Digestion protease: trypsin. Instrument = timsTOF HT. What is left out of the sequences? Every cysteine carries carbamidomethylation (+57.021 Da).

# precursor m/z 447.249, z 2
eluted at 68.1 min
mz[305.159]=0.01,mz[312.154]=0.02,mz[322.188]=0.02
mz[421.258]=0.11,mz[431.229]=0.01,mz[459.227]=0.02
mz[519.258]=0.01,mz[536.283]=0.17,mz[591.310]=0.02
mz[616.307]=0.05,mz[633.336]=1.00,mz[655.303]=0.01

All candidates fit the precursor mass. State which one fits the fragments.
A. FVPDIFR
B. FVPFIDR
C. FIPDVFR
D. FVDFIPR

It is C, FIPDVFR.

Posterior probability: 99%
Assigned peaks: 633.336 y5, 536.283 y4, 421.258 y3, 616.307 y5-NH3, 322.188 y2, 312.154 internal PDV, 459.227 internal PDVF, 519.258 y4-NH3, 305.159 y2-NH3